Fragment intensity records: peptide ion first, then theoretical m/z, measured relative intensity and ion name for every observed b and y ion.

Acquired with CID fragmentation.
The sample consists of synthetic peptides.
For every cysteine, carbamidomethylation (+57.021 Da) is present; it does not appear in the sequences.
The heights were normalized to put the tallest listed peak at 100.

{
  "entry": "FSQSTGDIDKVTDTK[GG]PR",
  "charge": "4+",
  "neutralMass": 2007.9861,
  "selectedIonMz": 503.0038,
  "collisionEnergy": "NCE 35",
  "peakList": [[175.119,5,"y1"],[235.108,18,"b2"],[244.133,4,"y5^3"],[257.658,5,"y3^2"],[272.172,100,"y2"],[308.182,26,"y4^2"],[353.537,2,"y8^3"],[363.166,3,"b3"],[365.696,3,"y5^2"],[391.879,2,"y9^3"],[416.220,4,"y6^2"],[429.574,16,"y10^3"],[450.198,5,"b4"],[465.754,6,"y7^2"],[467.916,8,"y11^3"],[486.923,22,"y12^3"],[514.310,12,"y3"],[520.606,8,"y13^3"],[529.801,5,"y8^2"],[540.254,3,"b10^2"],[549.616,39,"y14^3"],[551.246,2,"b5"],[579.948,38,"b15^3"],[587.315,58,"y9^2"],[589.788,9,"b11^2"],[592.302,59,"y15^3"],[608.267,2,"b6"],[612.299,2,"b16^3"],[615.357,27,"y4"],[621.313,33,"y16^3"],[640.312,8,"b12^2"],[643.857,26,"y10^2"],[697.825,37,"b13^2"],[701.370,8,"y11^2"],[723.294,16,"b7"],[729.881,19,"y12^2"],[730.384,27,"y5"],[748.349,14,"b14^2"],[780.405,6,"y13^2"],[823.921,9,"y14^2"],[831.432,3,"y6"],[836.378,1,"b8"],[869.418,6,"b15^2"],[951.405,1,"b9"],[1178.569,1,"b11"]]
}

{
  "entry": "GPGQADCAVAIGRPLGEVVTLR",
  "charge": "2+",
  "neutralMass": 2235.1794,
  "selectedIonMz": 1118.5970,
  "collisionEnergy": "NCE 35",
  "peakList": [[526.226,1,"b6"],[587.388,8,"y5"],[740.454,2,"y14^2"],[773.452,3,"y7"],[775.972,2,"y15^2"],[825.407,1,"b17^2"],[856.362,100,"b9"],[886.536,2,"y8"],[913.501,4,"y17^2"],[924.475,2,"b19^2"],[927.399,2,"b10"],[949.020,3,"y18^2"],[983.588,22,"y9"],[1013.049,4,"y19^2"],[1040.483,4,"b11"],[1041.560,59,"y20^2"],[1090.086,3,"y21^2"],[1097.504,2,"b12"],[1139.690,1,"y10"],[1196.711,2,"y11"],[1253.606,6,"b13"],[1380.832,1,"y13"],[1463.742,3,"b15"],[1520.764,1,"b16"],[1649.806,5,"b17"]]
}

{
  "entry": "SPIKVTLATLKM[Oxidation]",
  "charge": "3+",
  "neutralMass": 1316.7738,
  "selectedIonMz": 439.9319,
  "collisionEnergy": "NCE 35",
  "peakList": [[166.053,15,"y1"],[185.092,13,"b2"],[254.644,23,"y4^2"],[290.162,26,"y5^2"],[294.148,13,"y2"],[298.176,8,"b3"],[313.697,11,"b6^2"],[346.704,17,"y6^2"],[370.239,57,"b7^2"],[397.228,32,"y7^2"],[405.758,74,"b8^2"],[407.232,49,"y3"],[426.271,4,"b4"],[456.282,8,"b9^2"],[508.280,100,"y4"],[510.810,9,"y9^2"],[525.340,6,"b5"],[567.352,47,"y10^2"],[576.871,9,"b11^2"],[579.317,58,"y5"],[615.878,6,"y11^2"],[626.387,19,"b6"],[692.401,4,"y6"],[739.471,30,"b7"],[810.508,13,"b8"]]
}

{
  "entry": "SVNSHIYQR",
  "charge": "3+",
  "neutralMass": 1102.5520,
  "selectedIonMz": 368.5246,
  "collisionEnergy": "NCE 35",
  "peakList": [[187.108,10,"b2"],[303.178,2,"y2"],[358.696,3,"y5^2"],[402.212,6,"y6^2"],[459.233,100,"y7^2"],[466.241,1,"y3"],[508.767,2,"y8^2"]]
}

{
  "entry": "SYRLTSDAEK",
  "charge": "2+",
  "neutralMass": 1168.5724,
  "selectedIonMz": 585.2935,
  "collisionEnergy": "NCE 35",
  "peakList": [[251.103,1,"b2"],[276.155,5,"y2"],[311.171,1,"b5^2"],[347.193,42,"y3"],[407.204,6,"b3"],[412.201,1,"b7^2"],[447.719,2,"b8^2"],[460.246,2,"y8^2"],[462.219,3,"y4"],[512.241,1,"b9^2"],[520.288,3,"b4"],[541.777,1,"y9^2"],[549.251,6,"y5"],[621.336,6,"b5"],[650.299,6,"y6"],[708.367,3,"b6"],[763.383,10,"y7"],[823.394,100,"b7"],[894.432,29,"b8"],[919.484,1,"y8"],[1023.474,73,"b9"]]
}

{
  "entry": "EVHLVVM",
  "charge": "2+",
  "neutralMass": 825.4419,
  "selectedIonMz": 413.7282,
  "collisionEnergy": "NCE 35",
  "peakList": [[150.058,62,"y1"],[249.127,48,"y2"],[299.673,3,"y5^2"],[339.203,9,"b6^2"],[348.195,4,"y3"],[349.207,1,"y6^2"],[366.177,5,"b3"],[461.279,2,"y4"],[479.261,2,"b4"],[578.330,51,"b5"],[598.338,2,"y5"],[677.398,100,"b6"]]
}

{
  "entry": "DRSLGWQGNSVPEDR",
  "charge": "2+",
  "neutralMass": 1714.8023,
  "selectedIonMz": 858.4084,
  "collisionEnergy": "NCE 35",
  "peakList": [[272.135,1,"b2"],[290.146,7,"y2"],[359.167,1,"b3"],[516.241,13,"y4"],[615.310,2,"y5"],[702.342,3,"y6"],[715.352,2,"b6"],[800.895,100,"y14^2"],[816.385,2,"y7"],[843.411,4,"b7"],[873.406,4,"y8"],[1001.465,2,"y9"],[1014.475,2,"b9"],[1101.507,2,"b10"],[1187.544,2,"y10"],[1200.576,14,"b11"],[1244.565,3,"y11"],[1357.650,1,"y12"],[1426.671,18,"b13"],[1444.682,4,"y13"],[1541.698,21,"b14"]]
}

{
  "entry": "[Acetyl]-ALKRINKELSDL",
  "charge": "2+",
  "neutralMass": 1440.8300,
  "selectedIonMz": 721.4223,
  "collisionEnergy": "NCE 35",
  "peakList": [[247.129,2,"y2"],[334.161,1,"y3"],[433.782,6,"b7^2"],[447.245,2,"y4"],[498.303,5,"b8^2"],[511.335,7,"b4"],[544.309,1,"y9^2"],[554.846,38,"b9^2"],[576.288,3,"y5"],[598.362,30,"b10^2"],[608.356,3,"y10^2"],[624.419,6,"b5"],[655.875,100,"b11^2"],[664.898,37,"y11^2"],[704.383,8,"y6"],[738.462,9,"b6"],[818.425,3,"y7"],[866.557,21,"b7"],[931.509,3,"y8"],[995.600,14,"b8"],[1087.611,4,"y9"],[1108.684,3,"b9"]]
}